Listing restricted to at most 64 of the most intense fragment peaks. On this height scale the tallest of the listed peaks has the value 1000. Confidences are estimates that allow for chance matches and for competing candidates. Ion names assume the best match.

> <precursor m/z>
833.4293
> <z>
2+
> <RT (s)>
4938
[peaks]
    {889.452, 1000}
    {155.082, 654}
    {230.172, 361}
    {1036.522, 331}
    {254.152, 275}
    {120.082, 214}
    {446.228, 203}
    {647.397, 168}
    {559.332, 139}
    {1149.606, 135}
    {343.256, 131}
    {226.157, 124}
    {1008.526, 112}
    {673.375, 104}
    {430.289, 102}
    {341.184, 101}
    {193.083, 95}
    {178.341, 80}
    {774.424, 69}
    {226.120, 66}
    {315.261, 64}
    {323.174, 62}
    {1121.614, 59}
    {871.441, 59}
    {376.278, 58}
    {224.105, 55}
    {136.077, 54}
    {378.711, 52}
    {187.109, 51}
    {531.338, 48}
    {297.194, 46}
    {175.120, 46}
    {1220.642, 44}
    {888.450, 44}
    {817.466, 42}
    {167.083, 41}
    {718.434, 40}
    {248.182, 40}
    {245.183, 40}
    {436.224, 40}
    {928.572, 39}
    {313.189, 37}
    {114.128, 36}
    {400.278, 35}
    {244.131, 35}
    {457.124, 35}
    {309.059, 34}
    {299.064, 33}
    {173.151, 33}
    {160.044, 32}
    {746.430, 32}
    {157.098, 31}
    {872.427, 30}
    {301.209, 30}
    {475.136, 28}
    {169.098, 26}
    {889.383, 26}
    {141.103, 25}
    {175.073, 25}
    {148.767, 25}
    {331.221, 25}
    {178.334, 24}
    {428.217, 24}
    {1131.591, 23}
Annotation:
193.083	y2 +SS
446.228	y5 +PGV
343.256	b1 +[TMT6plex]-L
430.289	b2 +S
559.332	b3 +E
673.375	b4 +N
774.424	b5 +T
889.452	b6 +D
1036.522	b7 +F
1149.606	b8 +L
1220.642	b9 +A
175.073	y2-H2O
428.217	y5-H2O
871.441	b6-H2O
872.427	b6-NH3
1131.591	b8-H2O
315.261	a1
531.338	a3
746.430	a5
1008.526	a7
1121.614	a8
141.103	int. AP-CO
155.082	int. PG
157.098	int. GV
169.098	int. AP
187.109	int. VS
226.120	int. APG
244.131	int. GVS
254.152	int. PGV
341.184	int. PGVS
120.082	imm(F)
230.172	intact tag
Suggested sequence: [TMT6plex]-LSENTDFLAPGVSS
Assignment confidence: high
Modifications: a TMT 6/10/11-plex tag on the N-terminus; Calculated mass: 1664.8460 Da; Explained intensity: 76%; Bonds covered: 10 of 13; Protein's organism: Homo sapiens; Neutral mass: 1664.844 Da; Cleavage: one end was not made by the enzyme

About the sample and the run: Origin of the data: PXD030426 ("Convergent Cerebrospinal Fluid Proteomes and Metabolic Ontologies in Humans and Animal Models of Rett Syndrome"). The study covers Homo sapiens and Rattus norvegicus. The protease here was trypsin. Instrument: Orbitrap Fusion Lumos (fragmentation by HCD).